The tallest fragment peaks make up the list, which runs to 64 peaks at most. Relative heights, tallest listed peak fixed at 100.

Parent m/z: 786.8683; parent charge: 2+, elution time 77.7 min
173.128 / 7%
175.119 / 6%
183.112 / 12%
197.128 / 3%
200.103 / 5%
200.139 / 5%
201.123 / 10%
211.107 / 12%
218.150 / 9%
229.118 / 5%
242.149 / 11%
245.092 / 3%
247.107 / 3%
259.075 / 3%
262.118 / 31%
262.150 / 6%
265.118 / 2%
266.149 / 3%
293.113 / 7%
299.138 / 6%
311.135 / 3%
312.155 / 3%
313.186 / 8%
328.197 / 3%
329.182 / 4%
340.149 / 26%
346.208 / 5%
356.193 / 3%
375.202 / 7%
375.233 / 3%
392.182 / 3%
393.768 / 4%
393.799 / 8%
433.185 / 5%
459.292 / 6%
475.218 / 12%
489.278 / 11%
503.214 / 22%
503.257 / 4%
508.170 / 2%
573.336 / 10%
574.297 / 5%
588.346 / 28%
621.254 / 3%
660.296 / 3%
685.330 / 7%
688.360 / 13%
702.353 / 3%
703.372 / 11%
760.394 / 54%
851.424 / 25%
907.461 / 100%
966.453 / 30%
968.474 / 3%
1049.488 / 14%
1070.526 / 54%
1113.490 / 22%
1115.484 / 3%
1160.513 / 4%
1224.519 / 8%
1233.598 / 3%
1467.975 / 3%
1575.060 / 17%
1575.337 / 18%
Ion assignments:
ion	m/z
y1	175.119
y2	262.150
y3	375.233
y4	489.278
y5	588.346
y6	703.372
y7	760.394
y8	907.461
y9	1070.526
y10	1233.598
b2	211.107
b3	340.149
b4	503.214
a2	183.112
a3	312.155
a4	475.218
internal-LS-CO	173.128
internal-LS	201.123
internal-VE	229.118
internal-EY-CO	265.118
internal-EY	293.113
internal-VEY	392.182
Match: (pyro)-QVEYYFGDVNLSR
Assignment confidence: 99%
Mods: cyclisation to pyroglutamate on the N-terminus
Theoretical neutral mass: 1571.7256 Da
Precursor error: -2.3 ppm
Backbone bonds with an ion: 11 of 12
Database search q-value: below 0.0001
Protein: Lupus la ribonucleoprotein, putative (C4QIH2)
Protein positions: 14-26
Organism: Schistosoma mansoni
Neutral mass: 1571.722 Da
Stretches of unproven order: Q1-V2
Apparently also in the isolation window: FNLQAQLTSLQM(ox)DYDNLQAK (3+, m/z 786.38): y2 218.150, b2 262.118, y3 346.208, b3 375.202, y4 459.292, b4 503.257, y5 573.336, b5 574.297, y6 688.360, b6 702.353, y7 851.424, y8 966.453, y9 1113.490

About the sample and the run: The biological source of the sample is Schistosoma mansoni. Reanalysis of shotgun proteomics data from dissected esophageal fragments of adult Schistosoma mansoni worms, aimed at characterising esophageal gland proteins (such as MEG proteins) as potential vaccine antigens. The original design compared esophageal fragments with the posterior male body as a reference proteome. Sample details: material: esophageal fragment of adult worm; time: adult, 45 days after mouse infection. Enzymatic digestion was performed using trypsin. Note that the instrument was Q Exactive HF.